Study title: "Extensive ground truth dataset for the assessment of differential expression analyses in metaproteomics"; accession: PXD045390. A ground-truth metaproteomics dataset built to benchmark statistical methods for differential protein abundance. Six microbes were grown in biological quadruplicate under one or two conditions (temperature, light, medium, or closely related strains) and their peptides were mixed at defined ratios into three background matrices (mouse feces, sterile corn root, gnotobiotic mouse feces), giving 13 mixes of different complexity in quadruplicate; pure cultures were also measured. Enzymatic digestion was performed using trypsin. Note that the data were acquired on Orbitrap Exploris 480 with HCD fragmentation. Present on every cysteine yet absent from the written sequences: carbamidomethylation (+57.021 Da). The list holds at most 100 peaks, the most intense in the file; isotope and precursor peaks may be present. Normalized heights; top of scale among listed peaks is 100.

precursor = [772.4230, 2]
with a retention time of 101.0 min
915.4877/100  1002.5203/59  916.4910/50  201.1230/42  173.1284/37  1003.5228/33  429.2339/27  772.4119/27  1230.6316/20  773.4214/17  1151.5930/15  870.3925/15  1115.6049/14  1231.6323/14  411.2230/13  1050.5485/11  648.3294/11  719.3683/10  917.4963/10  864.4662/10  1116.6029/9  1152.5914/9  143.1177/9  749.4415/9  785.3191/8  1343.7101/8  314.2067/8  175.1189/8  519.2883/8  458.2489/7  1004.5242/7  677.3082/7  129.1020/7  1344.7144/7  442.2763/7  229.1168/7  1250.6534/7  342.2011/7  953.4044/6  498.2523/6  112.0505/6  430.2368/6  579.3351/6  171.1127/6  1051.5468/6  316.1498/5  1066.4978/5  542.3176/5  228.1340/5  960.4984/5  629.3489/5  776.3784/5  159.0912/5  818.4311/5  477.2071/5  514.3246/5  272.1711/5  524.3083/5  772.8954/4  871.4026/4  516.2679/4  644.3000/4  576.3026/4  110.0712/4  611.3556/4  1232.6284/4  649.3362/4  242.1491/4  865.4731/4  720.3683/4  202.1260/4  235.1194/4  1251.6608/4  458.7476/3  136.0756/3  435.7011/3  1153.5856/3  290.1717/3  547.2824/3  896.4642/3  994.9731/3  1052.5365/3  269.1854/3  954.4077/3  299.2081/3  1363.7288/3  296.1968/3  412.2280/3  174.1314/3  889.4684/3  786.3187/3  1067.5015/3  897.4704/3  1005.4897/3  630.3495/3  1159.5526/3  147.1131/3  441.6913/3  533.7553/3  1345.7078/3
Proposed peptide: SILDLSPVAEGSTVR
Chance of being right: 99%
Molecular formula: C66H114N18O24; Calculated monoisotopic mass: 1542.8253 Da; Precursor neutral mass: 1542.831 Da
Explained peaks:
915.4877 y9
1002.5203 y10
916.4910 y9 13C
201.1230 b2
173.1284 a2
1003.5228 y10 13C
429.2339 b4
1230.6316 y12
1151.5930 b12-18
1115.6049 y11
1231.6323 y12 13C
411.2230 b4-18
648.3294 y6
719.3683 y7
917.4963 y9 13C2
1116.6029 y11 13C
1152.5914 b12-18 13C
143.1177 int. VA-28
1343.7101 y13
314.2067 b3
175.1189 y1
519.2883 y5
458.2489 y9^2
1004.5242 y10 13C2
1344.7144 y13 13C
229.1168 int. LD
342.2011 int. ILD
430.2368 b4 13C
171.1127 int. VA
316.1498 int. DLS
542.3176 b5
629.3489 b6
818.4311 y8
514.3246 a5
524.3083 b5-18
1232.6284 y12 13C2
649.3362 y6 13C
720.3683 y7 13C
202.1260 b2 13C
458.7476 y9^2 13C
1153.5856 b12-18 13C2
296.1968 b3-18
412.2280 b4-18 13C
174.1314 a2 13C
630.3495 b6 13C
1345.7078 y13 13C2